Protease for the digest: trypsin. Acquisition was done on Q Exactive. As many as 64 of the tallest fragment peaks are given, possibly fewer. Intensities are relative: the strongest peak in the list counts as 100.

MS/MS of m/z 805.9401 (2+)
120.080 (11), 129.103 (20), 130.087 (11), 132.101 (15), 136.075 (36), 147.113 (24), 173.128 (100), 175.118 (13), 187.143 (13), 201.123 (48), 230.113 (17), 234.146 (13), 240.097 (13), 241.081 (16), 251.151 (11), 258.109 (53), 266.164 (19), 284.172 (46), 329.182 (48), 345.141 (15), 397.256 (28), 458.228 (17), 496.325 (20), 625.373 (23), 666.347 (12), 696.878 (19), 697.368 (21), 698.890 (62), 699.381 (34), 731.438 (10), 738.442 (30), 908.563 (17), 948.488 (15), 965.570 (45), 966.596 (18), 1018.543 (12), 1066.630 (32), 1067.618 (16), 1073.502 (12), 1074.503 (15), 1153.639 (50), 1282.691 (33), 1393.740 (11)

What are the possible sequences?
SIQESTGGIIEVLHK (very strong, 99%)

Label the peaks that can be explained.
129.10 y1-H2O | 130.09 y1-NH3 | 147.11 y1 | 173.13 a2 | 201.12 b2 | 230.11 internal-QE-CO | 240.10 internal-QE-H2O | 251.15 internal-LH | 258.11 internal-QE | 266.16 y2-H2O | 284.17 y2 | 329.18 b3 | 345.14 internal-QES | 397.26 y3 | 458.23 b4 | 496.33 y4 | 625.37 y5 | 696.88 y13-H2O++ | 697.37 y13-NH3++ | 738.44 y6 | 908.56 y8 | 965.57 y9 | 1066.63 y10 | 1153.64 y11 | 1282.69 y12 | 1393.74 y13-NH3

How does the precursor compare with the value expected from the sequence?
The m/z should be 805.9410 in theory, so the error is -1.2 ppm.

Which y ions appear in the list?
y1, y2, y3, y4, y5, y6, y8, y9, y10, y11 and y12.

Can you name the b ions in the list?
b2, b3 and b4.

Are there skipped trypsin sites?
No, none.